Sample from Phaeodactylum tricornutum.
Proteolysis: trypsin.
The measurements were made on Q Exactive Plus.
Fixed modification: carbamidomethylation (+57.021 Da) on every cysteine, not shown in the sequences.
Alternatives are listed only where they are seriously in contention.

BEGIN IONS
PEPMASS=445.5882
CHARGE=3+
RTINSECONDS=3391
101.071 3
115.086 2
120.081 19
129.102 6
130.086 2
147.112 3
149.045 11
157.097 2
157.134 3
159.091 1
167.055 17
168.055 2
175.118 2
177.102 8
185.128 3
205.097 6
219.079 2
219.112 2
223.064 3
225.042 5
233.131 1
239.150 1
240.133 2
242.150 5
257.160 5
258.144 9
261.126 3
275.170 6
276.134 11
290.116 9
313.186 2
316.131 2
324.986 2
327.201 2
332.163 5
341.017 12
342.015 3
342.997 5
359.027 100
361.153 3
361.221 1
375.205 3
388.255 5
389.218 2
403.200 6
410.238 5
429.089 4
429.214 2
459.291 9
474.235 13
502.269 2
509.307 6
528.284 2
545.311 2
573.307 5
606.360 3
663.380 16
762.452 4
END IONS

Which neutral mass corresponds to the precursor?
M = (m/z − 1.00728) × 3 = 1333.743 Da.

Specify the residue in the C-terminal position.
It is lysine (K).

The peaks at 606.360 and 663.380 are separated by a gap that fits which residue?
Gap of 57.020 observed, consistent with residue mass 57.021 for glycine (G).

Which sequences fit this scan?
AAM[+15.9949]LAVVGFALQK
Confidence: 99%
Also possible: nothing close

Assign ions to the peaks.
imm(Q) 101.07 | a2 115.09 | imm(F) 120.08 | y1-H2O 129.10 | y1-NH3 130.09 | y1 147.11 | y2-H2O 257.16 | y2-NH3 258.14 | y2 275.17 | internal-GFA 276.13 | b3 290.12 | internal-ALQ 313.19 | internal-AVVG 327.20 | internal-AM[+15.9949]L 332.16 | a4 375.21 | y3 388.26 | internal-GFAL 389.22 | b4 403.20 | b5-CH4SO 410.24 | y4 459.29 | b5 474.24 | b6-CH4SO 509.31 | a6 545.31 | b6 573.31 | y5 606.36 | y6 663.38 | y7 762.45

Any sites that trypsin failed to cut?
None were missed.

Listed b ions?
b3, b4, b5 and b6.

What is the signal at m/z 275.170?
The peak at m/z 275.170 belongs to y2, i.e. the last 2 residues (QK), charge 1+.

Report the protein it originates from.
Uncharacterized protein (PTTT1_LOCUS32895, A0A8J9X8U2), residues 97 to 109.